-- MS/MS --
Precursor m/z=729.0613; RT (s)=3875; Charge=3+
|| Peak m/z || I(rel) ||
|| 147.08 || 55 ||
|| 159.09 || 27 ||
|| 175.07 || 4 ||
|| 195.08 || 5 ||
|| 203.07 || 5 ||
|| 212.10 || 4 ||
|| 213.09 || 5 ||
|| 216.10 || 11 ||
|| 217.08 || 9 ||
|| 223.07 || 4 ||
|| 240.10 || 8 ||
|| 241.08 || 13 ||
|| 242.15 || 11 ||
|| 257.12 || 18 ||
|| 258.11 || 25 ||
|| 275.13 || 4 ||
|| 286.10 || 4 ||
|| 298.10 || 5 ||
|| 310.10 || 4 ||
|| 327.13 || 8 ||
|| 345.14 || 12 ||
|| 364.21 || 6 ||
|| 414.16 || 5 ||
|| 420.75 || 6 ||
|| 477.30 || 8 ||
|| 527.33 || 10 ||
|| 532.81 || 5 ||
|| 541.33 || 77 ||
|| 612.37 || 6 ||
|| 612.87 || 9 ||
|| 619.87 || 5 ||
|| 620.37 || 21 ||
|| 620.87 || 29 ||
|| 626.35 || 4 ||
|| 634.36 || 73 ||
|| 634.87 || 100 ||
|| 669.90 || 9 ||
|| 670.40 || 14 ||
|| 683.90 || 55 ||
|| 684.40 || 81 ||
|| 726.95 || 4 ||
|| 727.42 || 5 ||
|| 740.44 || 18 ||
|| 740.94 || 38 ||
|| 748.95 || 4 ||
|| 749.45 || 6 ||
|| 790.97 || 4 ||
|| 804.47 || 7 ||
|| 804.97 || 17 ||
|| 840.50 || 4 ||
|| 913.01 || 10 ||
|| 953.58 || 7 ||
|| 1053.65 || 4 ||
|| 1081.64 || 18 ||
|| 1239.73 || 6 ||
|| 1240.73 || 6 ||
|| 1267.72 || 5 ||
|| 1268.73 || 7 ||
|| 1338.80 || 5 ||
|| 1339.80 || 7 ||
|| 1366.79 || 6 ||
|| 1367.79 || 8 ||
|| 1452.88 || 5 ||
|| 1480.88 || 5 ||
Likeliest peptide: [TMTpro]-RHEILQWVLQTDSQQ
ID confidence: 99%
Chemical formula: C90[13C]7H154N26[15N]2O29; Monoisotopic mass: 2184.1612 Da; Matched intensity: 71%; Bonds covered: 10 of 14; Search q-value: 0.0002; Protein match: Leucine-rich repeat-containing protein 59 (LRRC59, Q96AG4); Precursor neutral mass: 2184.162 Da
Assigned peaks: 147.08 = y1; 275.13 = y2; 727.42 = b3; 364.21 = b3^2+; 840.50 = b4; 420.75 = b4^2+; 953.58 = b5; 477.30 = b5^2+; 1081.64 = b6; 541.33 = b6^2+; 1267.72 = b7; 634.36 = b7^2+; 1366.79 = b8; 683.90 = b8^2+; 740.44 = b9^2+; 804.47 = b10^2+; 257.12 = y2-H2O; 258.11 = y2-NH3; 345.14 = y3-NH3; 532.81 = b6-NH3^2+; 1053.65 = a6; 1239.73 = a7; 1338.80 = a8; 175.07 = int(DS-CO); 203.07 = int(DS); 216.10 = int(SQ); 217.08 = int(TD); 242.15 = int(LQ); 159.09 = W immonium; 634.87 = b7^2+ M+1; 684.40 = b8^2+ M+1; 1240.73 = a7 M+1; 1367.79 = b8 M+1

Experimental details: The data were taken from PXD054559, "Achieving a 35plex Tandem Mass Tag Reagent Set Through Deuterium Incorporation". Sample from Homo sapiens. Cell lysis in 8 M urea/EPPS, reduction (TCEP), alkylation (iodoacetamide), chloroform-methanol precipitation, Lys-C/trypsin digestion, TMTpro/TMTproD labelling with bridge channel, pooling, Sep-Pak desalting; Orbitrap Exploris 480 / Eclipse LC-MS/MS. Sample conditions: material: cells. The protease used was trypsin. Method used for fragmentation: HCD.